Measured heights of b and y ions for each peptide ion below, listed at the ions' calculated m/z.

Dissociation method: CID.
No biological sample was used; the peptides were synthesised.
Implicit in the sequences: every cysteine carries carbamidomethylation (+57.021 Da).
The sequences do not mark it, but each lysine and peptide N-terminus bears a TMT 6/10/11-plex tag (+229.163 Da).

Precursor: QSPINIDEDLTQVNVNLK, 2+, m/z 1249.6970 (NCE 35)
358.229 -- 5 = b1
376.276 -- 15 = y1
445.261 -- 28 = b2
489.360 -- 15 = y2
542.314 -- 4 = b3
603.403 -- 48 = y3
655.398 -- 20 = b4
686.904 -- 2 = y10++
702.471 -- 13 = y4
751.425 -- 4 = y11++
769.441 -- 33 = b5
816.514 -- 52 = y5
865.480 -- 2 = y13++
882.525 -- 34 = b6
915.582 -- 27 = y6
979.044 -- 5 = y15++
997.552 -- 100 = b7
1027.570 -- 8 = y16++
1043.641 -- 22 = y7
1071.086 -- 3 = y17++
1126.594 -- 23 = b8
1144.689 -- 29 = y8
1257.773 -- 30 = y9
1354.705 -- 22 = b10
1372.800 -- 21 = y10
1455.753 -- 15 = b11
1501.842 -- 64 = y11
1583.811 -- 19 = b12
1616.869 -- 28 = y12
1682.880 -- 34 = b13
1729.953 -- 14 = y13
1796.923 -- 14 = b14
1843.996 -- 16 = y14
1895.991 -- 17 = b15
1957.080 -- 2 = y15

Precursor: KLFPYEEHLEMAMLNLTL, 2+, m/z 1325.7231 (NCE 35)
587.428 -- 9 = b1
700.512 -- 7 = b2
808.466 -- 18 = b9++
847.581 -- 18 = b3
872.987 -- 50 = b10++
902.436 -- 1 = y15++
938.508 -- 47 = b11++
944.633 -- 1 = b4
974.026 -- 100 = b12++
975.971 -- 1 = y16++
1032.513 -- 1 = y17++
1035.521 -- 1 = y9
1039.546 -- 53 = b13++
1096.088 -- 38 = b14++
1107.697 -- 6 = b5
1148.605 -- 2 = y10
1153.110 -- 85 = b15++
1209.652 -- 67 = b16++
1236.739 -- 10 = b6
1260.176 -- 18 = b17++
1285.664 -- 6 = y11
1365.782 -- 9 = b7
1414.707 -- 1 = y12
1502.841 -- 6 = b8
1615.925 -- 5 = b9
1744.967 -- 7 = b10
1803.866 -- 3 = y15
1876.008 -- 4 = b11
1947.045 -- 3 = b12

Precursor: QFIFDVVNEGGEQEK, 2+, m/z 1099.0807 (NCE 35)
358.229 -- 10 = b1
376.276 -- 22 = y1
505.318 -- 33 = y2
560.278 -- 2 = y8++
618.381 -- 28 = b3
633.377 -- 16 = y3
659.346 -- 1 = y10++
716.859 -- 2 = y11++
762.419 -- 5 = y4
765.450 -- 19 = b4
790.394 -- 2 = y12++
819.441 -- 12 = y5
876.462 -- 48 = y6
880.477 -- 100 = b5
920.470 -- 2 = y14++
979.545 -- 35 = b6
1005.505 -- 21 = y7
1078.613 -- 77 = b7
1119.548 -- 47 = y8
1192.656 -- 17 = b8
1218.616 -- 38 = y9
1317.685 -- 70 = y10
1321.699 -- 23 = b9
1378.720 -- 6 = b10
1432.712 -- 26 = y11
1435.742 -- 4 = b11
1564.785 -- 14 = b12
1579.780 -- 34 = y12
1692.864 -- 12 = y13
1821.886 -- 13 = b14
1839.933 -- 14 = y14

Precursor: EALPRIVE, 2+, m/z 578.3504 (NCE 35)
247.129 -- 6 = y2
359.213 -- 22 = b1
360.213 -- 3 = y3
399.248 -- 100 = y7++
430.250 -- 22 = b2
455.290 -- 40 = b6++
504.824 -- 99 = b7++
516.314 -- 3 = y4
543.334 -- 69 = b3
613.367 -- 21 = y5
640.387 -- 2 = b4
726.451 -- 13 = y6
796.488 -- 1 = b5
797.488 -- 39 = y7
909.572 -- 3 = b6

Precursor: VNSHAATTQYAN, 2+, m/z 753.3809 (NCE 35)
367.161 -- 3 = y3
405.227 -- 3 = b6++
443.282 -- 1 = b2
455.751 -- 5 = b7++
488.728 -- 6 = y9++
495.220 -- 3 = y4
506.275 -- 3 = b8++
530.314 -- 2 = b3
532.244 -- 2 = y10++
570.304 -- 38 = b9++
596.267 -- 3 = y5
651.836 -- 84 = b10++
667.372 -- 7 = b4
687.354 -- 100 = b11++
697.315 -- 7 = y6
738.410 -- 8 = b5
768.352 -- 1 = y7
809.447 -- 12 = b6
839.389 -- 2 = y8
910.494 -- 8 = b7
976.448 -- 2 = y9
1011.542 -- 3 = b8
1139.601 -- 5 = b9

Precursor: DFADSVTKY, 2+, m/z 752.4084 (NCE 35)
345.197 -- 22 = b1
492.266 -- 15 = b2
539.339 -- 11 = y2
563.303 -- 12 = b3
580.313 -- 3 = y8++
640.387 -- 34 = y3
661.871 -- 32 = b8++
678.330 -- 100 = b4
739.455 -- 5 = y4
765.362 -- 9 = b5
826.487 -- 89 = y5
864.430 -- 11 = b6
941.514 -- 17 = y6
965.478 -- 6 = b7
1012.551 -- 15 = y7
1159.620 -- 18 = y8

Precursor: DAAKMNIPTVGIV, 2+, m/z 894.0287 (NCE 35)
345.197 -- 4 = b1
487.271 -- 1 = b3
488.308 -- 1 = y5
545.310 -- 21 = b6++
585.361 -- 15 = y6
601.852 -- 36 = b7++
650.378 -- 5 = b8++
698.445 -- 1 = y7
700.902 -- 22 = b9++
750.436 -- 42 = b10++
778.947 -- 100 = b11++
812.488 -- 1 = y8
835.489 -- 91 = b12++
844.529 -- 8 = b4
975.570 -- 26 = b5
1089.613 -- 11 = b6
1202.697 -- 49 = b7
1300.786 -- 1 = y10
1400.797 -- 1 = b9
1442.860 -- 3 = y12

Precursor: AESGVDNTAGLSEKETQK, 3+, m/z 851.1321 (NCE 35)
301.207 -- 7 = b1
376.276 -- 14 = y1
430.250 -- 19 = b2
504.334 -- 7 = y2
517.282 -- 7 = b3
546.345 -- 36 = y5++
574.303 -- 11 = b4
605.382 -- 25 = y3
610.866 -- 7 = y6++
654.382 -- 20 = y7++
673.372 -- 14 = b5
710.924 -- 10 = y8++
734.425 -- 13 = y4
739.435 -- 18 = y9++
774.953 -- 10 = y10++
788.399 -- 73 = b6
825.477 -- 8 = y11++
882.499 -- 100 = y12++
902.442 -- 7 = b7
909.486 -- 17 = b14++
940.012 -- 20 = y13++
974.007 -- 31 = b15++
989.547 -- 6 = y14++
1003.489 -- 9 = b8
1018.057 -- 16 = y15++
1024.531 -- 8 = b16++
1061.573 -- 42 = y16++
1074.526 -- 12 = b9
1088.560 -- 22 = b17++
1091.682 -- 8 = y5
1126.094 -- 20 = y17++
1131.548 -- 12 = b10
1220.725 -- 5 = y6
1244.632 -- 9 = b11
1307.757 -- 12 = y7
1331.664 -- 3 = b12
1420.841 -- 1 = y8
1460.707 -- 8 = b13
1477.863 -- 7 = y9
1548.900 -- 2 = y10
1763.990 -- 1 = y12
1879.017 -- 1 = y13

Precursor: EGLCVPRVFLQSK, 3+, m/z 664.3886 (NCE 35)
359.213 -- 26 = b1
376.276 -- 35 = y1
416.234 -- 13 = b2
463.308 -- 48 = y2
521.289 -- 61 = b7++
529.318 -- 22 = b3
570.823 -- 9 = b8++
591.366 -- 52 = y3
602.374 -- 43 = y8++
644.358 -- 22 = b9++
651.908 -- 13 = y9++
689.349 -- 39 = b4
700.900 -- 9 = b10++
704.450 -- 35 = y4
731.924 -- 26 = y10++
764.929 -- 13 = b11++
788.417 -- 100 = b5
808.445 -- 26 = b12++
816.977 -- 83 = y12++
851.519 -- 35 = y5
950.587 -- 30 = y6

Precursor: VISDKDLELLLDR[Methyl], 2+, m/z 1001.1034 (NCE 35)
304.162 -- 2 = y2
329.239 -- 11 = b1
417.246 -- 3 = y3
442.323 -- 12 = b2
443.274 -- 5 = y7++
500.787 -- 2 = y8++
529.355 -- 3 = b3
530.330 -- 6 = y4
558.837 -- 10 = b6++
615.379 -- 7 = b7++
643.414 -- 27 = y5
644.382 -- 57 = b4
679.416 -- 100 = y9++
736.442 -- 31 = b9++
772.456 -- 6 = y6
780.446 -- 5 = y11++
792.984 -- 37 = b10++
836.988 -- 21 = y12++
849.526 -- 22 = b11++
885.540 -- 75 = y7
907.040 -- 60 = b12++
1116.667 -- 71 = b6
1229.751 -- 7 = b7
1357.825 -- 35 = y9
1358.793 -- 45 = b8
1471.877 -- 7 = b9
1472.852 -- 12 = y10
1559.884 -- 14 = y11
1584.961 -- 8 = b10
1672.968 -- 10 = y12
1698.045 -- 3 = b11
1813.072 -- 37 = b12

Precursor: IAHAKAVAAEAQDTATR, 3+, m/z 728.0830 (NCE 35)
343.254 -- 18 = b1
347.204 -- 2 = y3
414.291 -- 20 = b2
448.251 -- 79 = y4
490.326 -- 34 = b5++
525.845 -- 75 = b6++
551.350 -- 14 = b3
563.278 -- 5 = y5
566.783 -- 1 = y11++
575.379 -- 100 = b7++
610.898 -- 49 = b8++
622.387 -- 10 = b4
646.416 -- 31 = b9++
691.337 -- 8 = y6
710.937 -- 44 = b10++
746.456 -- 15 = b11++
762.374 -- 29 = y7
780.931 -- 13 = y13++
810.485 -- 16 = b12++
816.449 -- 36 = y14++
867.999 -- 92 = b13++
884.979 -- 42 = y15++
891.417 -- 14 = y8
918.523 -- 7 = b14++
920.497 -- 35 = y16++
954.041 -- 7 = b15++
962.454 -- 27 = y9
1004.565 -- 14 = b16++
1033.491 -- 43 = y10
1050.682 -- 1 = b6
1132.559 -- 13 = y11
1149.751 -- 2 = b7
1203.596 -- 13 = y12
1220.788 -- 1 = b8